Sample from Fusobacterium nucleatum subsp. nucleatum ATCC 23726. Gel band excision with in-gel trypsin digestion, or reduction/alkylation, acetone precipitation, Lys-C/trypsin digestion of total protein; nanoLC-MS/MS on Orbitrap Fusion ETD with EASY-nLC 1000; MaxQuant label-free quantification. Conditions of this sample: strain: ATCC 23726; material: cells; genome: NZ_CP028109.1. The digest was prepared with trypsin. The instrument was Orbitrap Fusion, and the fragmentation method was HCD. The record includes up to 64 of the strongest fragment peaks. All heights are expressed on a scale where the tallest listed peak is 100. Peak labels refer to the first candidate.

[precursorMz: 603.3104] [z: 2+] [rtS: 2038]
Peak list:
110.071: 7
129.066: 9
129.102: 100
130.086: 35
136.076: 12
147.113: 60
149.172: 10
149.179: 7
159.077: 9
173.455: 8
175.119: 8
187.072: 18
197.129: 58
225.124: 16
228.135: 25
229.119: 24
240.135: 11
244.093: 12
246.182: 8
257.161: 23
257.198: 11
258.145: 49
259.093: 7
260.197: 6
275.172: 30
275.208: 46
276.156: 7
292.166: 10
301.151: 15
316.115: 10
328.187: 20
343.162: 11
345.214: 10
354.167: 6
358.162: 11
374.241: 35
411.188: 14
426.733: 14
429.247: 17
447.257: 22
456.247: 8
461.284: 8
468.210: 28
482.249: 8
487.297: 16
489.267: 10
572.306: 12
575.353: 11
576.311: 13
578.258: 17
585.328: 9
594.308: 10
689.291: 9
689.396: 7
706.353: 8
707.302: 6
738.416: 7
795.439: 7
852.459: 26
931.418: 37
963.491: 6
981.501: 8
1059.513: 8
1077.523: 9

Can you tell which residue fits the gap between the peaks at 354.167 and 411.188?
The residue mass of glycine (G) is 57.021, which matches the gap of 57.021.

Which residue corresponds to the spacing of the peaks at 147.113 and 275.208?
The two peaks differ by 128.095; this matches lysine (K), residue mass 128.095.

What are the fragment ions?
147.113 [y_1+] | 275.208 [y_2+] | 447.257 [y_4+] | 575.353 [y_5+] | 738.416 [y_6+] | 795.439 [y_7+] | 852.459 [y_8+] | 426.733 [y_8++] | 981.501 [y_9+] | 225.124 [b_2+] | 354.167 [b_3+] | 411.188 [b_4+] | 468.210 [b_5+] | 931.418 [b_9+] | 1059.513 [b_10+] | 129.102 [y_1-H2O+] | 130.086 [y_1-NH3+] | 257.198 [y_2-H2O+] | 429.247 [y_4-H2O+] | 963.491 [y_9-H2O+] | 482.249 [y_9-H2O++] | 197.129 [a_2+] | 594.308 [precursor-H2O++] | 159.077 [internal EG-CO] | 187.072 [internal EG] | 244.093 [internal EGG] | 292.166 [internal YK] | 301.151 [internal KGD] | 136.076 [immonium Y]

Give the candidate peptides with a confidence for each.
[Gln->pyro-Glu]-QIEGGYKGDKK - 99%

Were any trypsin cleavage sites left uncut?
Missed sites: 2, after K7 and K10.

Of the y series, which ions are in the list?
y1, y2, y4, y5, y6, y7, y8 and y9.

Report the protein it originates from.
Putative K(+)-stimulated pyrophosphate-energized sodium pump (hppA, Q8RHJ2), residues 613 to 623.